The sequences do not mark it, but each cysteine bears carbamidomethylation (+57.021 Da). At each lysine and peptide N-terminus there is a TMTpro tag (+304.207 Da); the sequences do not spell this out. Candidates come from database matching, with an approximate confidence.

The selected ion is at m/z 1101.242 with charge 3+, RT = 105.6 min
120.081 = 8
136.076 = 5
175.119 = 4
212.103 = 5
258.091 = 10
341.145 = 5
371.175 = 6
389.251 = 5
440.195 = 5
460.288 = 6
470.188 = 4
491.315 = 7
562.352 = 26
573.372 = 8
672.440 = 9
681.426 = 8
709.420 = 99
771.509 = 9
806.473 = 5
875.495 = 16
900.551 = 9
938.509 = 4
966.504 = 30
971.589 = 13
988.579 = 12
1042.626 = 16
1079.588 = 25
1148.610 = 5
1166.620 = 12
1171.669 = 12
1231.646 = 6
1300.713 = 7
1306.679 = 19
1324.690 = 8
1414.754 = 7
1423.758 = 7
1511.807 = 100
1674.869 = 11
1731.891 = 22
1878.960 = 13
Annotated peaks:
| m/z | ion |
|---|---|
| 175.12 | y1 +R |
| 389.25 | y3 +TL |
| 460.29 | y4 +A |
| 573.37 | y5 +L |
| 672.44 | y6 +V |
| 771.51 | y7 +V |
| 900.55 | y8 +E |
| 971.59 | y9 +A |
| 1042.63 | y10 +A |
| 1171.67 | y11 +E |
| 1300.71 | y12 +E |
| 1414.75 | y13 +N |
| 1511.81 | y14 +P |
| 1674.87 | y15 +Y |
| 1731.89 | y16 +G |
| 1878.96 | y17 +F |
| 491.32 | b2 +SV |
| 562.35 | b3 +A |
| 709.42 | b4 +F |
| 806.47 | b5 +P |
| 966.50 | b6 +C |
| 1079.59 | b7 +I |
| 1166.62 | b8 +S |
| 1324.69 | b10 +TG |
| 1423.76 | b11 +V |
| 1148.61 | b8-H2O |
| 1306.68 | b10-H2O |
| 681.43 | a4 |
| 938.51 | a6 |
| 212.10 | int PN |
| 258.09 | int PC |
| 341.15 | int PNE |
| 371.18 | int PCI |
| 470.19 | int PNEE |
| 120.08 | Imm-F |
| 136.08 | Imm-Y |
Interpretation: SVAFPCISTGVFGYPNEEAAEVVLATLR (99%)
PTMs: only the fixed ones; Intensity explained: 93%; Bonds covered: 24 of 27; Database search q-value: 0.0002; Protein: ADP-ribose glycohydrolase MACROD1 (Macrod1, Q8K4G6); Organism: Rattus norvegicus

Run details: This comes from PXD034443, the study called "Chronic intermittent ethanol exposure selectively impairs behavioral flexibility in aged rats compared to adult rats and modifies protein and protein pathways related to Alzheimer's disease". The sample was taken from Rattus norvegicus. Experimental condition: material: hippocampus; time: aged (70 weeks old at start); tmt mix: ethanol gavage and water gavage rats; fraction: 9. The protein sample was treated with trypsin for digestion. Tandem mass spectra were obtained on Q Exactive HF.